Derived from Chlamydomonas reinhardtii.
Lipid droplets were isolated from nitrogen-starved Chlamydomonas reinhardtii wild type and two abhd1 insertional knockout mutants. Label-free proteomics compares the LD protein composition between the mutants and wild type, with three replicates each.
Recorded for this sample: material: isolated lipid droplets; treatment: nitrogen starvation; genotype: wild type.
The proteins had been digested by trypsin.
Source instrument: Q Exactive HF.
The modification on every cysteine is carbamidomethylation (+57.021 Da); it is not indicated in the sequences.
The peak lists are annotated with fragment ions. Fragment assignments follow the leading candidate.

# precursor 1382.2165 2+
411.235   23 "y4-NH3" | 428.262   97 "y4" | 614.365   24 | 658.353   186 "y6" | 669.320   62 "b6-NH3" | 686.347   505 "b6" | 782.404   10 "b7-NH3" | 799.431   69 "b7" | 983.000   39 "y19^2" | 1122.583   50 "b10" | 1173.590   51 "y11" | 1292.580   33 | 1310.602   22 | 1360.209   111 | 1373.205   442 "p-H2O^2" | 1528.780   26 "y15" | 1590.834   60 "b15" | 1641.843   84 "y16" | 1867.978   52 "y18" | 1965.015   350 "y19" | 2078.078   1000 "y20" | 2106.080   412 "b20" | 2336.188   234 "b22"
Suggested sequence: RTELADLPPELAGVQPVGFDTEPGVR
Confidence: probable, 90%
Alternative assignments: none found
Modified residues: none
Molecular formula: C122H195N33O40
Calculated monoisotopic mass: 2762.4239 Da
Precursor error: -2.0 ppm
Intensity explained: 95%
Bond coverage: 8 of 25
Stretches of unproven order: R1-D6, P9-E10, A12-Q15, P16-D20, T21-E22, P23-R26